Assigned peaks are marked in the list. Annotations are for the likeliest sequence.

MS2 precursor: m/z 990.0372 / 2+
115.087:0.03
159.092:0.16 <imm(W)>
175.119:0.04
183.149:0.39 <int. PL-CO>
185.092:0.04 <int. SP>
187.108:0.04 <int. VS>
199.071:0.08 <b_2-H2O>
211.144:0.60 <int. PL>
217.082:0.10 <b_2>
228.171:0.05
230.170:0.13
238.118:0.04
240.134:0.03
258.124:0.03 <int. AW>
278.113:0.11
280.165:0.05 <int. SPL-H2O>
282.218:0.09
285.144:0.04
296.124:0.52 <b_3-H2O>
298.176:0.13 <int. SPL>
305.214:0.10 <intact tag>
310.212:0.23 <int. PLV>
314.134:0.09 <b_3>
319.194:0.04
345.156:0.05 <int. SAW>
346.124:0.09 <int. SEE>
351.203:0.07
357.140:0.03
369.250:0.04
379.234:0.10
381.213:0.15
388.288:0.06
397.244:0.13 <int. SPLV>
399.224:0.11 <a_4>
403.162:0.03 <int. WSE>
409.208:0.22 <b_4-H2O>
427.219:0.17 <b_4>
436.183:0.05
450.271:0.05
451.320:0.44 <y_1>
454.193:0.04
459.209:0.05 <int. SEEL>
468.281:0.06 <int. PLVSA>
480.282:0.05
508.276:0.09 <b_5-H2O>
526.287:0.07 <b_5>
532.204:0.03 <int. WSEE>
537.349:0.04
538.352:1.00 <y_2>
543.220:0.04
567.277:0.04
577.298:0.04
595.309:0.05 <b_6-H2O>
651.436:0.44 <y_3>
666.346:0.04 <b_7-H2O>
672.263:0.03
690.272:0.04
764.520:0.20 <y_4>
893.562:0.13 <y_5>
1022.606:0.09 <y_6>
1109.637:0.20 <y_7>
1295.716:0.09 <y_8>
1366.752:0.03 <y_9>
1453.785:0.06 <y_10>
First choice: ESPLVSAWSEELISK(tmtpro) [0.99]
Modified residues: a TMTpro tag on K15; Elemental formula: C83[13C]7H144N18[15N]2O29; Theoretical neutral mass: 1978.0584 Da; Error: +0.7 ppm; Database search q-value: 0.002; Protein match: GDH/6PGL endoplasmic bifunctional protein (H6PD, O95479); Residues whose order the peaks leave open: E1-S2

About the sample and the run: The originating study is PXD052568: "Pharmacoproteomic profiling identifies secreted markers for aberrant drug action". The sample was obtained from Homo sapiens. Conditions of this sample: strain: HepaRG. Proteins were digested with trypsin.